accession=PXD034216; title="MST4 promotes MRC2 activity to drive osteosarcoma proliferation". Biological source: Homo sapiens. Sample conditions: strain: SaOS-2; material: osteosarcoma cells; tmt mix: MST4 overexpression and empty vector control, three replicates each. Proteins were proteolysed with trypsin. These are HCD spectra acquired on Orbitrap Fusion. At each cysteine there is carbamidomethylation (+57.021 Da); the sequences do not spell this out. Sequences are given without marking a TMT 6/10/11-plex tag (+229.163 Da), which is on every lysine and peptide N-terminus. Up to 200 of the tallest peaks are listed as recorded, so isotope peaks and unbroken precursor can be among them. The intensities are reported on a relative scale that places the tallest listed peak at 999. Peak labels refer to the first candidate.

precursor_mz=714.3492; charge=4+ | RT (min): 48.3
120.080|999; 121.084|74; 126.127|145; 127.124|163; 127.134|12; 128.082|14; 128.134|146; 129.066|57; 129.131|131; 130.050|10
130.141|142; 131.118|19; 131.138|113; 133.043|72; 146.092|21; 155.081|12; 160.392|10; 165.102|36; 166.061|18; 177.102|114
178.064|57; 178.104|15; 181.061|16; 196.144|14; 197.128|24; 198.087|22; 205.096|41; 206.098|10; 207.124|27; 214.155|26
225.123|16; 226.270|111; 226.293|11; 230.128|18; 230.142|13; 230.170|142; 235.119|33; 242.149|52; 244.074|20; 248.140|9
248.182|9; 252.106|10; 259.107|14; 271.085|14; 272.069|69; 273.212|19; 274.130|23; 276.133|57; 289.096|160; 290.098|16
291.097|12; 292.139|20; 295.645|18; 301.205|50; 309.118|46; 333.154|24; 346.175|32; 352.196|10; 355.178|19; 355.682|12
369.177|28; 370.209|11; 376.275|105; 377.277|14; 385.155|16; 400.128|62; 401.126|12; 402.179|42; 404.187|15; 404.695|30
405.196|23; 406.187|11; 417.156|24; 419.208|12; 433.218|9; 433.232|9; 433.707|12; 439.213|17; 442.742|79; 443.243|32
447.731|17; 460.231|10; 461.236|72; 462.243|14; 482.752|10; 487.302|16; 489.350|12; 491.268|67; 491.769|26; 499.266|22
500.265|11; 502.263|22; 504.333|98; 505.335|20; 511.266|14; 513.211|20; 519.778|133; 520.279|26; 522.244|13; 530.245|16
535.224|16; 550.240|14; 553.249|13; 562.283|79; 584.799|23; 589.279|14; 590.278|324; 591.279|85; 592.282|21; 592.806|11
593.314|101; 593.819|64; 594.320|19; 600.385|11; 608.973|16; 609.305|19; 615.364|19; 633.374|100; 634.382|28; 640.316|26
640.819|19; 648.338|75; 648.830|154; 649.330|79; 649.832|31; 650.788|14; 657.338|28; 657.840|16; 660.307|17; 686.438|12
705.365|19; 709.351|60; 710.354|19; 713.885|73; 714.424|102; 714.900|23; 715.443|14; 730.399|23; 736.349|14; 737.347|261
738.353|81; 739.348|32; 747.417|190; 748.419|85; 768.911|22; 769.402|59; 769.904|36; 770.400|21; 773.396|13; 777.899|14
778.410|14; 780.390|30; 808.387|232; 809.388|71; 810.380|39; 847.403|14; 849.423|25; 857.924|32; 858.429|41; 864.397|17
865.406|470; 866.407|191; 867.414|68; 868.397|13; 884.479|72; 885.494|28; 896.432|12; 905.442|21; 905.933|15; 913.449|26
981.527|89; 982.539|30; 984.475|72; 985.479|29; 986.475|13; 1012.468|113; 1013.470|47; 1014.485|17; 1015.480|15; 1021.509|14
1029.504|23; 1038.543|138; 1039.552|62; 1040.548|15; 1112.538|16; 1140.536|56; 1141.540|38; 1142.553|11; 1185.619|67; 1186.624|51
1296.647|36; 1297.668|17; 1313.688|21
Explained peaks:
376.28	y1 +K
504.33	y2 +Q
633.37	y3 +E
747.42	y4 +N
884.48	y5 +H
442.74	y5(2+)
981.53	y6 +P
491.27	y6(2+)
1038.54	y7 +G
519.78	y7(2+)
1185.62	y8 +F
593.31	y8(2+)
1313.69	y9 +Q
657.34	y9(2+)
857.92	y12(2+) +CQI
301.21	b1 +A
461.24	b2 +C
590.28	b3 +E
737.35	b4 +F
808.39	b5 +A
865.41	b6 +G
1012.47	b7 +F
1140.54	b8 +Q
487.30	y2-17
615.36	y3-18
730.40	y4-17
482.75	y6-17(2+)
511.27	y7-17(2+)
584.80	y8-17(2+)
1296.65	y9-17
648.34	y9-18(2+)
648.83	y9-17(2+)
705.37	y10-17(2+)
768.91	y11-18(2+)
769.40	y11-17(2+)
849.42	y12-17(2+)
913.45	y13-17(2+)
847.40	b6-18
273.21	a1
562.28	a3
709.35	a4
780.39	a5
984.48	a7
1112.54	a8
129.07	AG internal
155.08	GP internal
177.10	GF-28 internal
205.10	GF internal
207.12	PH-28 internal
214.16	QI-28 internal
235.12	PH internal
242.15	QI internal
248.14	FQ-28 internal
252.11	HN internal
276.13	FQ internal
289.10	QC internal
292.14	GPH internal
333.15	GFQ internal
370.21	QIQ internal
402.18	CQI internal
417.16	QCQ internal
120.08	F immonium
133.04	C(cam) immonium
230.17	tag ion
126.13	reporter
127.12	reporter
127.13	reporter
128.13	reporter
129.13	reporter
130.14	reporter
131.14	reporter
121.08	F immonium iso1
178.10	GF-28 internal iso1
206.10	GF internal iso1
290.10	QC internal iso1
377.28	y1 iso1
443.24	y5(2+) iso1
462.24	b2 iso1
491.77	y6(2+) iso1
505.34	y2 iso1
520.28	y7(2+) iso1
591.28	b3 iso1
592.28	b3 iso2
593.82	y8(2+) iso1
594.32	y8(2+) iso2
634.38	y3 iso1
649.33	y9-17(2+) iso1
649.83	y9-17(2+) iso2
657.84	y9(2+) iso1
710.35	a4 iso1
738.35	b4 iso1
748.42	y4 iso1
769.90	y11-17(2+) iso1
770.40	y11-17(2+) iso2
809.39	b5 iso1
858.43	y12(2+) iso1
866.41	b6 iso1
867.41	b6 iso2
982.54	y6 iso1
985.48	a7 iso1
986.48	a7 iso2
1013.47	b7 iso1
1039.55	y7 iso1
1040.55	y7 iso2
1141.54	b8 iso1
1186.62	y8 iso1
Call: ACEFAGFQCQIQFGPHNEQK (near certain, 99%)
Monoisotopic mass: 2853.3732 Da
Mass error: -1.9 ppm
Bond coverage: 17 of 19
Protein's organism: Homo sapiens
Neutral mass: 2853.368 Da
Order not shown by the fragments: C9-I11